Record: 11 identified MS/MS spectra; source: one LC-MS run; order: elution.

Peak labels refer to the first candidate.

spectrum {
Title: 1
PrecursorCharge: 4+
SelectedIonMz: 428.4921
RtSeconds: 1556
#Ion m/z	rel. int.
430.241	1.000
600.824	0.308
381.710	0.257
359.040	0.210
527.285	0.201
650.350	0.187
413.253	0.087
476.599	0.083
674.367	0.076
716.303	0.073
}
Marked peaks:
y7 2+: 381.71
y8 2+: 430.24
y10 2+: 527.29
y11 2+: 600.82
y12 2+: 650.35
y13 3+: 476.60
y6-NH3: 674.37
Peptide: [Acetyl]-AGIKVFGHPASTATRR [0.90]
Monoisotopic mass: 1709.9325 Da

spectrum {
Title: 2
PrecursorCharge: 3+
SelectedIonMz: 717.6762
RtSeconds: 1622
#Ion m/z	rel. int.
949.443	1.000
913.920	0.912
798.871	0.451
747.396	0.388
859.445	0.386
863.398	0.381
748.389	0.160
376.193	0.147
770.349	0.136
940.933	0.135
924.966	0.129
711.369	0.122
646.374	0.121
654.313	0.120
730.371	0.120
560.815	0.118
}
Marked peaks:
y4: 654.31
y12 2+: 770.35
y13 2+: 798.87
y14 2+: 863.40
y15 2+: 913.92
y16 2+: 949.44
y16-NH3 2+: 940.93
Peptide: GPVATEGSTAQVHFDC[Carbamidomethyl]RYR [0.90]
Monoisotopic mass: 2149.9963 Da

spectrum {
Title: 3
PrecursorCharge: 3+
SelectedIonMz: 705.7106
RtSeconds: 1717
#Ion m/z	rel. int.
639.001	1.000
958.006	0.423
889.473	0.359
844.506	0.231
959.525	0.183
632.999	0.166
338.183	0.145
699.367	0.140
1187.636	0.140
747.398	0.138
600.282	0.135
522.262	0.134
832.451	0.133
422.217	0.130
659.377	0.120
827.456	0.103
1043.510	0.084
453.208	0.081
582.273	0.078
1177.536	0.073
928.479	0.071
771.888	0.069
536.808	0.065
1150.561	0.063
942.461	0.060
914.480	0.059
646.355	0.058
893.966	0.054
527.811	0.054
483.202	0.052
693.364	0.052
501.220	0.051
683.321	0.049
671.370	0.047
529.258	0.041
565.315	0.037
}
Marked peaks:
y6: 659.38
y9: 959.53
y10 2+: 536.81
y11: 1187.64
y16 2+: 889.47
y17 2+: 958.01
y17 3+: 639.00
b3: 338.18
b4: 453.21
b5: 600.28
b8: 928.48
b9: 1043.51
b9 2+: 522.26
y8-NH3: 827.46
b5-H2O: 582.27
b6-H2O: 683.32
Peptide: TVHDFTVKDIDGKDVALNK [0.90]
Monoisotopic mass: 2114.1008 Da

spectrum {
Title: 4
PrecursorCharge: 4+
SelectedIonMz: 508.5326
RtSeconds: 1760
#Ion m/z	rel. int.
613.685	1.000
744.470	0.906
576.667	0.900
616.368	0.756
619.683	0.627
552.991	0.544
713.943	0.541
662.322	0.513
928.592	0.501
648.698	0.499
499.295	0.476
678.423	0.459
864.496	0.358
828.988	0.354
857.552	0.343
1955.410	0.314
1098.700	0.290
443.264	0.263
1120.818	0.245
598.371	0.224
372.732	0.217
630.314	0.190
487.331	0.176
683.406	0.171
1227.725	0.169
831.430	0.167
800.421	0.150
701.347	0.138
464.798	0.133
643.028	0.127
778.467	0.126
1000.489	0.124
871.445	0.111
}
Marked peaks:
y5: 487.33
y6: 616.37
y7: 744.47
y7 2+: 372.73
y8: 857.55
y9: 928.59
y9 2+: 464.80
y11: 1098.70
y12: 1227.73
y13 2+: 678.42
y14 2+: 713.94
y15 2+: 778.47
y16 2+: 828.99
y16 3+: 552.99
y17 2+: 864.50
y17 3+: 576.67
y18 3+: 619.68
y19 3+: 648.70
y6-H2O: 598.37
Peptide: SSEATEAKEAVAIKEAVAVK [0.99]
Monoisotopic mass: 2030.0895 Da

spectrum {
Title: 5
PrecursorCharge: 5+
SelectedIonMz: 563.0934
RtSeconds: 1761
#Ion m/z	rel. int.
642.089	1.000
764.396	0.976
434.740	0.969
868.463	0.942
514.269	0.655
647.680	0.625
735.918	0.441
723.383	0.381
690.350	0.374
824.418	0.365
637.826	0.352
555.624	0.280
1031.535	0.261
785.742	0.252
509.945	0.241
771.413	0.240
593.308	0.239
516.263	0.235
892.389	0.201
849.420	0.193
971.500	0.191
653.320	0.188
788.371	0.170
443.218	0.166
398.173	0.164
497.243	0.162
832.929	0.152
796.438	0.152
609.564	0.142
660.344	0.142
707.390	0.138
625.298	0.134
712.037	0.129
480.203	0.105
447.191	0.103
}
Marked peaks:
y5: 514.27
y7: 771.41
y8: 868.46
y8 2+: 434.74
y9: 1031.54
y9 2+: 516.26
y14 2+: 764.40
y14 3+: 509.95
y15 2+: 832.93
y15 3+: 555.62
y16 3+: 593.31
y17 3+: 647.68
y18 3+: 690.35
y19 3+: 723.38
y15-NH3 2+: 824.42
b5-H2O: 497.24
int. PNGEVQ: 625.30
Peptide: VFPNGEVQYLHPKDGVYPEKANPGR [0.90]
Monoisotopic mass: 2810.4140 Da

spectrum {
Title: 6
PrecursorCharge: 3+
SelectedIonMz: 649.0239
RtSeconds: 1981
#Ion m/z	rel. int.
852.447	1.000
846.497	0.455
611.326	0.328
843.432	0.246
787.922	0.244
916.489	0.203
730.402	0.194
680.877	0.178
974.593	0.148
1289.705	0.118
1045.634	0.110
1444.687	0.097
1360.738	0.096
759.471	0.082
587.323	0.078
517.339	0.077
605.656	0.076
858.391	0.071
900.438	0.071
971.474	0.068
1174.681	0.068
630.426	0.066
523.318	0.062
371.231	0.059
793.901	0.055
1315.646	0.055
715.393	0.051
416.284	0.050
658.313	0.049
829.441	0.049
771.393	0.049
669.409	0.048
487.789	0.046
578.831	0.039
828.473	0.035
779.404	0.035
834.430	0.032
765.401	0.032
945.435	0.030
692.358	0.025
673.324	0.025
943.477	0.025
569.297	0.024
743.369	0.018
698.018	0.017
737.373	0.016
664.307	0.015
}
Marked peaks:
y4: 416.28
y5: 517.34
y6: 630.43
y7: 759.47
y8: 846.50
y9: 974.59
y10: 1045.63
y10 2+: 523.32
y11: 1174.68
y12: 1289.71
y13: 1360.74
y13 2+: 680.88
y14 2+: 730.40
y15 2+: 787.92
y16 2+: 852.45
y17 2+: 916.49
y17 3+: 611.33
b3: 371.23
b7: 771.39
b8: 900.44
b9: 971.47
b12: 1315.65
b12 2+: 658.31
b14 2+: 765.40
b15 2+: 793.90
b16 2+: 843.43
y8-H2O: 828.47
y11-H2O 2+: 578.83
y15-NH3 2+: 779.40
b16-H2O 2+: 834.43
a9: 943.48
Peptide: LKEDVADEAKSEITGVIK [0.99]
Monoisotopic mass: 1944.0415 Da

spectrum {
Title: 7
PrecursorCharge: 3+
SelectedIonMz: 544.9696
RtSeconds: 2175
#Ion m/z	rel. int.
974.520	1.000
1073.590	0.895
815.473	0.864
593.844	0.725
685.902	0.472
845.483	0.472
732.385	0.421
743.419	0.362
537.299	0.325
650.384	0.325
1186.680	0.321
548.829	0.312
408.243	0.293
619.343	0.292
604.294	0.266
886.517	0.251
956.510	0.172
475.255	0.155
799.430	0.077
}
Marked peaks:
y4: 475.26
y5: 604.29
y6: 732.39
y7: 845.48
y8: 974.52
y9: 1073.59
y9 2+: 537.30
y10: 1186.68
y10 2+: 593.84
y11 2+: 650.38
y12 2+: 685.90
y13 2+: 743.42
y8-H2O: 956.51
Peptide: FDALLVELKEAEQK [0.99]
Monoisotopic mass: 1631.8770 Da
From protein: ATP synthase subunit d, mitochondrial (At3g52300, Q9FT52)
Protein's organism: Arabidopsis thaliana

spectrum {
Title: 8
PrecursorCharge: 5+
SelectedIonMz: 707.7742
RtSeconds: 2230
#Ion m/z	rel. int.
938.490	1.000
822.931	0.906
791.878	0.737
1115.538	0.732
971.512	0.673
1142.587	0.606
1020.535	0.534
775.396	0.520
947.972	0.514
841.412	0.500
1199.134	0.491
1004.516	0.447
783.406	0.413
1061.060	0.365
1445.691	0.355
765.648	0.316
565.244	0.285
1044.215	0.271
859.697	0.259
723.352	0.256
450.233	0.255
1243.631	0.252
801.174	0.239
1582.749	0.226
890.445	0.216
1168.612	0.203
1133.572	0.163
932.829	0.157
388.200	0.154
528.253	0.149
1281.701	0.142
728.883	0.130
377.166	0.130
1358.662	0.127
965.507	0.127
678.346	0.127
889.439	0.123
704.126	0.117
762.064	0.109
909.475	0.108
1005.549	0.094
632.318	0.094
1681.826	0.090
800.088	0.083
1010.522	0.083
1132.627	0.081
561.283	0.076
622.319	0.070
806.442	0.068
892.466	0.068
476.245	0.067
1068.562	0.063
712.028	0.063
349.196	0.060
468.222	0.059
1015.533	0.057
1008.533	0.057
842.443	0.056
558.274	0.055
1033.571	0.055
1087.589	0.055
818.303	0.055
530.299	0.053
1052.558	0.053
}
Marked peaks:
y4: 450.23
y6: 678.35
y7: 775.40
y7 2+: 388.20
y8: 889.44
y10: 1115.54
y10 2+: 558.27
y11: 1243.63
y11 2+: 622.32
y12: 1358.66
y13: 1445.69
y13 2+: 723.35
y14: 1582.75
y14 2+: 791.88
y14 3+: 528.25
y15: 1681.83
y15 2+: 841.41
y15 3+: 561.28
y17 2+: 947.97
y17 3+: 632.32
y18 2+: 1004.52
y19 2+: 1061.06
y20 2+: 1142.59
y20 3+: 762.06
y21 2+: 1199.13
y22 3+: 842.44
y24 3+: 909.48
y25 3+: 938.49
y26 3+: 971.51
y27 3+: 1020.54
y28 3+: 1044.22
b5: 476.25
y20-H2O 2+: 1133.57
int. HSDK: 468.22
Peptide: VFSAAFVSSNKLYLLNVVHSDKPENPLDSSTR [0.99]
Monoisotopic mass: 3533.8154 Da

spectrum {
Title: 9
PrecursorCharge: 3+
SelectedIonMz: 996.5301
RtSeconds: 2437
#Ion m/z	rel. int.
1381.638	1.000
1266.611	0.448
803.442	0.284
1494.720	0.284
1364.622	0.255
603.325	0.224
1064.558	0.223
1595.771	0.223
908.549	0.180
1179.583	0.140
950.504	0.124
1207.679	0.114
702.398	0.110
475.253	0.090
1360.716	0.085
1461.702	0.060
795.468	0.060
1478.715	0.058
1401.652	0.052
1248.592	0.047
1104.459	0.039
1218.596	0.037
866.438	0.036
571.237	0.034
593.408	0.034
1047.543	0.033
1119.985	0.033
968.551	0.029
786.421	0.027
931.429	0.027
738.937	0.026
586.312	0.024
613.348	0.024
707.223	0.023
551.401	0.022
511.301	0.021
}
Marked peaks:
y5: 603.33
y6: 702.40
y7: 803.44
y8: 950.50
y9: 1064.56
y10: 1179.58
y11: 1266.61
y12: 1381.64
y13: 1494.72
y14: 1595.77
b6: 593.41
y7-NH3: 786.42
y9-NH3: 1047.54
y11-H2O: 1248.59
y12-NH3: 1364.62
b14-NH3 2+: 738.94
b15-NH3 2+: 795.47
Peptide: GIVPLIKVDEISQTIDSDNFTVQNSVR [0.90]
Monoisotopic mass: 2986.5611 Da

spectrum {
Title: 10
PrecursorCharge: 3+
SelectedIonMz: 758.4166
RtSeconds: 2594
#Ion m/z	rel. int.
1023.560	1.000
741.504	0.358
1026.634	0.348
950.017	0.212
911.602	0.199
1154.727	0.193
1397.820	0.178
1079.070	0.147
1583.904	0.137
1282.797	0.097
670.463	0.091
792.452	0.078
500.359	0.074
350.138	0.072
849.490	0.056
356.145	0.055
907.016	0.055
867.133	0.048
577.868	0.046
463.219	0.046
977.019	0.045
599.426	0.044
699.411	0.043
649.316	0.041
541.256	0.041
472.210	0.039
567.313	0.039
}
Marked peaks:
y4: 500.36
y5: 599.43
y6: 670.46
y7: 741.50
y9: 911.60
y10: 1026.63
y11: 1154.73
y11 2+: 577.87
y12: 1282.80
y13: 1397.82
y13 2+: 699.41
y14: 1583.90
y14 2+: 792.45
y17 2+: 950.02
y18 2+: 1023.56
y19-NH3 2+: 1079.07
int. FSD: 350.14
int. FSDL: 463.22
Peptide: VQFSDLWDQKDGIAAVVLLR [0.99]
Monoisotopic mass: 2272.2216 Da

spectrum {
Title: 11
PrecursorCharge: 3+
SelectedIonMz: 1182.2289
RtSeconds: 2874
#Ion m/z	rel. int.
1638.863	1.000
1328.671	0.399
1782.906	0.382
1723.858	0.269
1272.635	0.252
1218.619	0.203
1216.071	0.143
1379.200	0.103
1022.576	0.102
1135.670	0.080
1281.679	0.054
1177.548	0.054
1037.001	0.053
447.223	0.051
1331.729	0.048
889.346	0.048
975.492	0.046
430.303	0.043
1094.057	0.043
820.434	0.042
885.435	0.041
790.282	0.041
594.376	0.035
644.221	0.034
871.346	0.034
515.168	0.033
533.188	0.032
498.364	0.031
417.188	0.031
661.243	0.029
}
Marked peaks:
y4: 447.22
y9: 975.49
y11: 1218.62
y12: 1331.73
y15: 1723.86
y18 2+: 1037.00
y23 2+: 1328.67
b6: 533.19
b8: 790.28
b9: 889.35
b6-H2O: 515.17
b7-H2O: 644.22
b9-H2O: 871.35
Peptide: DSGDGTEQVLLDELTTFNDYIKDNGPFINGEK [0.90]
Monoisotopic mass: 3543.6529 Da

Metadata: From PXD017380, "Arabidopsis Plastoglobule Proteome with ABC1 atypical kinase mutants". Sample: Arabidopsis thaliana. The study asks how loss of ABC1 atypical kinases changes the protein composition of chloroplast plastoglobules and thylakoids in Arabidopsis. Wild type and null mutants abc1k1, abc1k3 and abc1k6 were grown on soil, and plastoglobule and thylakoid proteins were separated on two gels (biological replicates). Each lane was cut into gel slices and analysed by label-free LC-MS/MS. Conditions of this sample: strain: Col-0; time: 2.5 weeks growth; medium: soil, 16 hour photoperiod. The digest was prepared with trypsin. The peptides were measured on Q Exactive.